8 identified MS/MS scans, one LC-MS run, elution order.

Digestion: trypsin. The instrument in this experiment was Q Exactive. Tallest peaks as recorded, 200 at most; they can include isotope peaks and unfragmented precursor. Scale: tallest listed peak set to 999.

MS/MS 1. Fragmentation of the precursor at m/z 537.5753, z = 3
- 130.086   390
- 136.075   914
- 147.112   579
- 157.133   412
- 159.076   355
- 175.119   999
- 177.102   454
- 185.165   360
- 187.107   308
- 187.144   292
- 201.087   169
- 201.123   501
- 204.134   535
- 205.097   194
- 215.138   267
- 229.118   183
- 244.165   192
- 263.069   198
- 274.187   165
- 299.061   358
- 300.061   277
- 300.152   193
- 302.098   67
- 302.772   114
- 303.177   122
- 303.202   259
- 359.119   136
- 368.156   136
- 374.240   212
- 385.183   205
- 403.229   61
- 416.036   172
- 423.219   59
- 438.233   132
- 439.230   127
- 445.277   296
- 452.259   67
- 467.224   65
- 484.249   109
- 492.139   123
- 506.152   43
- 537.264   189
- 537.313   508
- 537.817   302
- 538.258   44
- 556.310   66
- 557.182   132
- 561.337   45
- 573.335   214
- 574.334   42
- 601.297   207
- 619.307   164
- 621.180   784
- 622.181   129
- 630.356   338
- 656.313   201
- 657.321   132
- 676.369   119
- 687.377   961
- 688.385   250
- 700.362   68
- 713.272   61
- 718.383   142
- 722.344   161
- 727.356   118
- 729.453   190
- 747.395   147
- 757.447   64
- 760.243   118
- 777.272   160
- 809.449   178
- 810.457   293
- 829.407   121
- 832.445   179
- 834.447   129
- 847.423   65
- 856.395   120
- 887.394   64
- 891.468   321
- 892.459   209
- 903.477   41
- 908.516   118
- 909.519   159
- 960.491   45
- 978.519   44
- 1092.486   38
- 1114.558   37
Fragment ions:
y1	147.112
y2	204.134
y3	303.202
y4	374.240
y5	445.277
y6	573.335
y7	630.356
y8	687.377
y9	834.447
y10	891.468
b2	263.069
b4	492.139
b5	621.180
b7	777.272
y1-17	130.086
y2-17	187.107
y6-17	556.310
b5-64	557.182
b7-64	713.272
b7-17	760.243
int(DNE)	359.119
int(M[Oxidation]DNE)	506.152
y6 isotope	574.334
b5 isotope	622.181
y8 isotope	688.385
Proposed peptide: DM[Oxidation]DNEVGFGGQAAVGK
Match probability: 99%
Mods: oxidation on M2
Cleavages seen: 13 of 15
Stretches of unproven order: D1-M2, D3-N4

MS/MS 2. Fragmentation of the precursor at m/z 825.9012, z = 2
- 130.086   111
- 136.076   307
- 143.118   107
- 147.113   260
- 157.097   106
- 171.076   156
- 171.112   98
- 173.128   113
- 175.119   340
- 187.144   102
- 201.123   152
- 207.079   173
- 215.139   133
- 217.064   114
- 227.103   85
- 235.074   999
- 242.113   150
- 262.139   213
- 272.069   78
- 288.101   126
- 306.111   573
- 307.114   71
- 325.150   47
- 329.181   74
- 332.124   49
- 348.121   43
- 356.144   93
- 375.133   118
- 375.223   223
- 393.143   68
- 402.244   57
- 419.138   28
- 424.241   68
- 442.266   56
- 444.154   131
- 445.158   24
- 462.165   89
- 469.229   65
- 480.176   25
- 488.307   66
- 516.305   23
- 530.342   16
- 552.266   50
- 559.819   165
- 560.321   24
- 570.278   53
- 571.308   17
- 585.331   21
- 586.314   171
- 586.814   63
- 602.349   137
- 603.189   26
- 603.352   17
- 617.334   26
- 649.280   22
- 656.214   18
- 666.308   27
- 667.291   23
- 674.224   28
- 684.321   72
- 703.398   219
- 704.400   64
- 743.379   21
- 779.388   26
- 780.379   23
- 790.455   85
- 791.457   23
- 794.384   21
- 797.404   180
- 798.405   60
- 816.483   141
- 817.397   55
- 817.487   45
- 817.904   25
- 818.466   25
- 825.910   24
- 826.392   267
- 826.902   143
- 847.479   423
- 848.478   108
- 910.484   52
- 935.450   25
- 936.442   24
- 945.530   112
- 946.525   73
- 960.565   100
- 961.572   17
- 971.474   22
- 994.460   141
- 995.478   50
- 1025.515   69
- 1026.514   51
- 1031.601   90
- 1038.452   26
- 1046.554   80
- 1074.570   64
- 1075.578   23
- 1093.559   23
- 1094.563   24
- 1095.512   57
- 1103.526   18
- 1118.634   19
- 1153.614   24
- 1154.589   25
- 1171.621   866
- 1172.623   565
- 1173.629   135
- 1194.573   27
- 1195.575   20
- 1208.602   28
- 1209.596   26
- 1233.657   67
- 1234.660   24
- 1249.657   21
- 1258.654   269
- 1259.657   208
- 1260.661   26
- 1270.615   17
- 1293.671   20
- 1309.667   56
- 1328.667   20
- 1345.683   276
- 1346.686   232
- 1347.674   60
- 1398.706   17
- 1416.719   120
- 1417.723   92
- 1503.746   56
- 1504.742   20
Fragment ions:
y1	147.113
y2	262.139
y3	375.223
y4	488.307
y5	602.349
y6	703.398
y7	816.483
y8	945.530
y9	1074.570
y10	1171.621
y10(2+)	586.314
y11	1258.654
y12	1345.683
y13	1416.719
y14	1503.746
b2	235.074
b3	306.111
b4	393.143
b5	480.176
y1-17	130.086
y10-18	1153.614
y10-17	1154.589
y12-17	1328.667
y13-18	1398.706
y14-18(2+)	743.379
b2-64	171.076
b2-18	217.064
b3-64	242.113
b3-18	288.101
b4-18	375.133
b5-18	462.165
a2	207.079
int(LT-28)	187.144
int(LT)	215.139
int(PE)	227.103
int(LTN)	329.181
int(PEE)	356.144
int(LTNI)	442.266
int(PEEL)	469.229
int(PEELT)	570.278
int(PEELTN)	684.321
b3 isotope	307.114
y10(2+) isotope	586.814
y5 isotope	603.352
y6 isotope	704.400
y7 isotope	817.487
y8 isotope	946.525
y9 isotope	1075.578
y10 isotope	1172.623
y10 2nd isotope	1173.629
y11 isotope	1259.657
y11 2nd isotope	1260.661
y12 isotope	1346.686
y13 isotope	1417.723
y14 isotope	1504.742
Proposed peptide: M[Oxidation]SASSPEELTNIIDK
Match probability: 99%
Mods: oxidation on M1
Cleavages seen: 14 of 14
Stretches of unproven order: none

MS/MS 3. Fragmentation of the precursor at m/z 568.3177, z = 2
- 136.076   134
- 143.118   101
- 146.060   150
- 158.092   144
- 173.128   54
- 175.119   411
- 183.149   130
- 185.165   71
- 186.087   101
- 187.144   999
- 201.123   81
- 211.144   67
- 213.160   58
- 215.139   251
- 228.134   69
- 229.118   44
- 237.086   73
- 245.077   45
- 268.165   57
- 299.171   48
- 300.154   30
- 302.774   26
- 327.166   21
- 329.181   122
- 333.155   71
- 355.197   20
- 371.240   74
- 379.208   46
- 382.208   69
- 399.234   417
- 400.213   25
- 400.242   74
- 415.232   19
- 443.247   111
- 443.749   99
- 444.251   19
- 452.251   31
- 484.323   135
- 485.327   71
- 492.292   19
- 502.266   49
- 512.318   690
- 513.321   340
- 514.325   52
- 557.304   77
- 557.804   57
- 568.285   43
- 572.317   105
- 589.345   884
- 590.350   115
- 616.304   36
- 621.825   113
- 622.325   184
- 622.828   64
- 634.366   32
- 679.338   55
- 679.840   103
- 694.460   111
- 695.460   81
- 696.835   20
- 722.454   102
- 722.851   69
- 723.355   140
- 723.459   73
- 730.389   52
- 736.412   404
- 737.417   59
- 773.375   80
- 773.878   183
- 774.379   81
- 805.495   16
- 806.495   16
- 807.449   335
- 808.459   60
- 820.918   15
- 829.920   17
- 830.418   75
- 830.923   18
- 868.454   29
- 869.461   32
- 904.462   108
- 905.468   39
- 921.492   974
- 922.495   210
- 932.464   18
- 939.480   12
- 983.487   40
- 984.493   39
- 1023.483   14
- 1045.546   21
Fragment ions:
y1	175.119
y3	379.208
y4	492.292
y5	589.345
y6	736.412
y7	807.449
y8	921.492
b2	215.139
b3	329.181
y1-17	158.092
y5-17	572.317
y8-17	904.462
b4-18	382.208
a2	187.144
int(PL-28)	183.149
int(NA)	186.087
int(PL)	211.144
int(LN)	228.134
int(PLG)	268.165
int(LNA)	299.171
int(NAF)	333.155
int(FPLG)	415.232
y5 isotope	590.350
y6 isotope	737.417
y7 isotope	808.459
y8-17 isotope	905.468
y8 isotope	922.495
Proposed peptide: TLNAFPLGFR
Match probability: 99%
Mods: none
Cleavages seen: 7 of 9
Stretches of unproven order: T1-L2, G8-F9

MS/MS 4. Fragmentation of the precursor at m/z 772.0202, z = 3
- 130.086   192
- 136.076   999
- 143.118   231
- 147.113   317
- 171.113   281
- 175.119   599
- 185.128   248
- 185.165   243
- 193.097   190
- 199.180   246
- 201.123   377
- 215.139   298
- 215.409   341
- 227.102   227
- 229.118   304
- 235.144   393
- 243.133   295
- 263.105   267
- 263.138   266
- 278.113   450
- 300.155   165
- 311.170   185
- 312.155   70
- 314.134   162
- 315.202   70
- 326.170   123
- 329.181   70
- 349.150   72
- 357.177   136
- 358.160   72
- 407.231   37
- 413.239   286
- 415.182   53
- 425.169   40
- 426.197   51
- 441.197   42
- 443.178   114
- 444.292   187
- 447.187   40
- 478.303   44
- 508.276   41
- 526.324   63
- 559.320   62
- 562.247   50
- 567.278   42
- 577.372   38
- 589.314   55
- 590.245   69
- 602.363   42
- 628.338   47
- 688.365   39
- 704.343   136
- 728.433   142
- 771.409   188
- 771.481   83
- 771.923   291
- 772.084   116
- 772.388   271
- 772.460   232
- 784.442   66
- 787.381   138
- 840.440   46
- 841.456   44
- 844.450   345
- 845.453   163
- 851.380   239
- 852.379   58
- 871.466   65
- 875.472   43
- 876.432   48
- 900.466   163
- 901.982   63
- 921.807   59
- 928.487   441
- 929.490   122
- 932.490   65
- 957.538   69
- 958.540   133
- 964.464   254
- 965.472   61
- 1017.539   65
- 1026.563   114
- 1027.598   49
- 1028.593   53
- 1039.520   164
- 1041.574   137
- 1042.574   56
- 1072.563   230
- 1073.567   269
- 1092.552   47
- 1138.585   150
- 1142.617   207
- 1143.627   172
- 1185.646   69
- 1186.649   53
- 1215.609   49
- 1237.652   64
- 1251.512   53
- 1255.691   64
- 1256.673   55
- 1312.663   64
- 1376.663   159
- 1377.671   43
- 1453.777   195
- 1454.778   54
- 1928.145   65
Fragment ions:
y1	147.113
y5	589.314
y6	704.343
y7	851.380
y7(2+)	426.197
y8	964.464
y12	1376.663
b3	278.113
b4	349.150
b12	1251.512
y1-17	130.086
y3-18	329.181
y7-64	787.381
y8-64	900.466
y11-64	1215.609
y12-64	1312.663
a2	193.097
int(PES)	314.134
int(DEL)	358.160
int(PESE)	443.178
int(PESEF)	590.245
imm Y	136.076
y7 isotope	852.379
y8 isotope	965.472
y12 isotope	1377.671
Proposed peptide: GYGAPESEFPSEVLM[Oxidation]DELAEK
Match probability: 90%
Mods: oxidation on M15
Cleavages seen: 9 of 20
Stretches of unproven order: G1-G3, P5-F9, P10-E12, E17-E20

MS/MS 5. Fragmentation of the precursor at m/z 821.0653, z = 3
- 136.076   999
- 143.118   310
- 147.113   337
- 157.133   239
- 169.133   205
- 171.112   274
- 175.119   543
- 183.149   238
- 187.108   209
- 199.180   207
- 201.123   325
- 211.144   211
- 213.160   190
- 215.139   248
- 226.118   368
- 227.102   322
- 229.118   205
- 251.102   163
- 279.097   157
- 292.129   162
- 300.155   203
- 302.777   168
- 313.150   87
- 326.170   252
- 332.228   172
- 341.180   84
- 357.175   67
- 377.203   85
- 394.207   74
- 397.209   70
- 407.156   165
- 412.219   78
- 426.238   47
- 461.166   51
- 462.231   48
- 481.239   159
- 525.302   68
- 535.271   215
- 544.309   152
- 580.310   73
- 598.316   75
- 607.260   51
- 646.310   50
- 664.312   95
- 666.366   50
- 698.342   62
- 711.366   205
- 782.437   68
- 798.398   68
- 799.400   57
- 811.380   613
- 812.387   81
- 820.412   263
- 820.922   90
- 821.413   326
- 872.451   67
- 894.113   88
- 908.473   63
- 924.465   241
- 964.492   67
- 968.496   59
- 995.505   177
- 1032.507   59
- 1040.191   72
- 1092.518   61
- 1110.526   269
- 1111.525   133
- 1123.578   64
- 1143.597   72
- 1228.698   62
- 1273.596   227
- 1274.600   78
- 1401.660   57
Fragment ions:
y1	147.113
y3	377.203
y5	535.271
y6	664.312
y7	811.380
y8	924.465
y9	995.505
y10	1110.526
y11	1273.596
y12	1401.660
b2	187.108
b4	412.219
b6	598.316
b8	782.437
y6-18	646.310
y10-18	1092.518
b4-18	394.207
b5-18	481.239
b6-18	580.310
int(LAD)	300.155
int(SPQ)	313.150
int(DYQ)	407.156
int(PQSVL)	525.302
imm Y	136.076
y7 isotope	812.387
y10 isotope	1111.525
y11 isotope	1274.600
Proposed peptide: VSPQSVLADYQYDALFESATEK
Match probability: 99%
Mods: none
Cleavages seen: 14 of 21
Stretches of unproven order: V1-S2, P3-Q4, S5-V6, L7-A8, D9-Y10, S18-A19, T20-E21

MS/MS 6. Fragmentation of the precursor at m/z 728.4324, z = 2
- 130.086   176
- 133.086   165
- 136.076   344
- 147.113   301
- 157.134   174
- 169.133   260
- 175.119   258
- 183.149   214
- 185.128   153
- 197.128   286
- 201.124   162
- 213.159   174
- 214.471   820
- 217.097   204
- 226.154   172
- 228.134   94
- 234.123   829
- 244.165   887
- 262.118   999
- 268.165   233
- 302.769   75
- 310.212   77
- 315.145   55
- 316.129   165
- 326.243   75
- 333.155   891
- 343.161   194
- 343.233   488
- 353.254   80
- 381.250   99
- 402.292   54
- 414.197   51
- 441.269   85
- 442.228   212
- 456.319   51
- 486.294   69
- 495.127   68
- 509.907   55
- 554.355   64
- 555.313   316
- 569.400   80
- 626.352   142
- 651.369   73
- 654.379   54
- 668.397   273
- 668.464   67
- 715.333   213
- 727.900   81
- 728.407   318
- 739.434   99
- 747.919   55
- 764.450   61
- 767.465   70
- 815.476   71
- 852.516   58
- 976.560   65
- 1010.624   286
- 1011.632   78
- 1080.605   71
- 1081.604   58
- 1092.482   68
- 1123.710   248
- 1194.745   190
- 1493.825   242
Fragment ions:
y1	147.113
y2	244.165
y3	343.233
y4	456.319
y5	569.400
y6	668.464
y9	1010.624
y10	1123.710
y11	1194.745
b2	262.118
b3	333.155
y1-17	130.086
y2-18	226.154
b3-18	315.145
b3-17	316.129
a2	234.123
int(AL-28)	157.134
int(VP-28)	169.133
int(AL)	185.128
int(VP)	197.128
int(LV)	213.159
int(LN)	228.134
int(IVP)	310.212
int(LVL)	326.243
int(LND)	343.161
int(ALND)	414.197
int(DLVL)	441.269
int(NDLV)	442.228
y9 isotope	1011.632
Proposed peptide: NFALNDLVLIVPK
Match probability: 99%
Mods: none
Cleavages seen: 9 of 12
Stretches of unproven order: N1-F2, N5-L7

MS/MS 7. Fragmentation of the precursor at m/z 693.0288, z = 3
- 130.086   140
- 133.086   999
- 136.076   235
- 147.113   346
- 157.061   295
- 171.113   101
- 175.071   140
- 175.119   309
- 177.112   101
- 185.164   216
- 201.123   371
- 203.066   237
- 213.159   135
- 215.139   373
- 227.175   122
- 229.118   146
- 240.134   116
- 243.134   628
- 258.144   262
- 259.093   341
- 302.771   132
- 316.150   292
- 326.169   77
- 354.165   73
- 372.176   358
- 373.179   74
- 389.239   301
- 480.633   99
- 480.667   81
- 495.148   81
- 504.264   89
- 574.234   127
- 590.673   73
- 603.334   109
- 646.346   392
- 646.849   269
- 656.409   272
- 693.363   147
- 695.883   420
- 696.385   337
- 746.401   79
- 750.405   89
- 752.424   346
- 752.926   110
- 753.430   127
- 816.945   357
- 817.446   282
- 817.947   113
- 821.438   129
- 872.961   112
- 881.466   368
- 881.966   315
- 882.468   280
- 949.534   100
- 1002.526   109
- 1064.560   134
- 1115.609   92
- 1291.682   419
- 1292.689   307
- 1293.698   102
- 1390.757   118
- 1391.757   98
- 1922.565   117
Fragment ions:
y1	147.113
y3	389.239
y4	504.264
y5	603.334
y6	750.405
y7	821.438
y8	949.534
y9	1064.560
y12	1291.682
y12(2+)	646.346
y13	1390.757
y13(2+)	695.883
y14(2+)	752.424
y15(2+)	816.945
y16(2+)	881.466
b2	203.066
b3	316.150
b5	574.234
y1-17	130.086
y2-18	258.144
y16-17(2+)	872.961
a2	175.071
int(GI)	171.113
int(IV-28)	185.164
int(DI-28)	201.123
int(IV)	213.159
int(IE-28)	215.139
int(DI)	229.118
int(IE)	243.134
int(EE)	259.093
int(IEE-18)	354.165
int(IEE)	372.176
int(IEE) isotope	373.179
y12(2+) isotope	646.849
y13(2+) isotope	696.385
y14(2+) isotope	752.926
y14(2+) 2nd isotope	753.430
y15(2+) isotope	817.446
y15(2+) 2nd isotope	817.947
y16(2+) isotope	881.966
y16(2+) 2nd isotope	882.468
y12 isotope	1292.689
y12 2nd isotope	1293.698
y13 isotope	1391.757
Proposed peptide: SDIEEIVGGIDKAFVDIEK
Match probability: 99%
Mods: none
Cleavages seen: 14 of 18
Stretches of unproven order: S1-D2, G8-I10, I17-E18

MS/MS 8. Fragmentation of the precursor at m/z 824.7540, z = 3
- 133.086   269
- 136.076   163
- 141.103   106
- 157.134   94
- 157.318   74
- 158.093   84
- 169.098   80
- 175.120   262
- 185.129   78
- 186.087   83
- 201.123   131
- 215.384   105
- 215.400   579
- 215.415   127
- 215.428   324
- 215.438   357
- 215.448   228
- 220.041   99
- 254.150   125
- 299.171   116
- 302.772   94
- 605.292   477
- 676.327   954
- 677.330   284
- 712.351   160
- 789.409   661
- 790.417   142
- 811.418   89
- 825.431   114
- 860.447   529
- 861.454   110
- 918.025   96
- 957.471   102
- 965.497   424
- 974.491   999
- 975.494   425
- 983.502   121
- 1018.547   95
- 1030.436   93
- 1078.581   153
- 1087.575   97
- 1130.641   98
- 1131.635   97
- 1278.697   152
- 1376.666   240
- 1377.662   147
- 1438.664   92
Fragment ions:
y1	175.120
y5	605.292
y6	676.327
y7	789.409
y8	860.447
y9	974.491
y10	1087.575
y13	1376.666
b2	169.098
b7	712.351
b10	983.502
y1-17	158.093
y9-17	957.471
b10-18	965.497
b11-18	1078.581
a2	141.103
int(AL-28)	157.134
int(AL)	185.129
int(NA)	186.087
int(VT)	201.123
int(INA)	299.171
y6 isotope	677.330
y7 isotope	790.417
y8 isotope	861.454
y9 isotope	975.494
y13 isotope	1377.662
Proposed peptide: APVTEDVIGTISDSINALAEETAR
Match probability: 90%
Mods: none
Cleavages seen: 11 of 23
Stretches of unproven order: A1-P2, V3-V7, I8-T10, S12-S14, E20-A23